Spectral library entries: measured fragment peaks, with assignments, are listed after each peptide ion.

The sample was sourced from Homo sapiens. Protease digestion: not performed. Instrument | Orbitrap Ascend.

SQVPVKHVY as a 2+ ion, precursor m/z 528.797
110.072 11 imm H
129.102 12
135.034 6
136.076 21 imm Y
143.118 4
165.055 5
181.061 16
182.081 13 y1
199.071 9 b2-NH3
203.103 7
216.098 76 b2
231.124 6
237.135 5 HV internal
244.093 4
281.150 4 y2
296.125 5
315.167 17 b3
325.223 6 PVK internal
371.715 8 y6++
418.208 14 y3
424.260 5
444.271 7
462.284 5 PVKH internal
497.236 4
510.269 11
546.304 8 y4
561.350 27 PVKHV internal
702.307 4
742.425 100 y6
758.432 25 b7-H2O
761.395 5
776.443 6 b7
841.490 25 y7
875.434 5
875.510 11 b8
876.421 4
886.408 9
957.445 4
1038.496 6
1056.568 90
Probability correct: 0.99

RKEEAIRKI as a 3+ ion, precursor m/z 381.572
110.071 4
119.049 6
120.081 8
123.044 4
129.102 24
135.027 5
136.076 36
136.082 4
157.109 4
165.055 14
182.081 13
184.624 4
258.151 4
268.177 4 b2-NH3
285.204 5 b2
293.670 3
295.838 9
300.714 4 y5++
308.189 9
343.853 5
366.237 5
375.901 3 precursor-NH3+++
386.253 5 a3
396.236 7 b3-H2O
403.670 3
414.246 7 b3
416.299 8 y3
442.260 4 b7++
506.806 10
529.383 10 y4
543.292 5 b4
600.421 14 y5
614.326 4 b5
762.437 31
884.498 11
901.523 34
968.695 4
1029.617 100
1126.688 13
1142.700 73 precursor
Probability correct: 0.99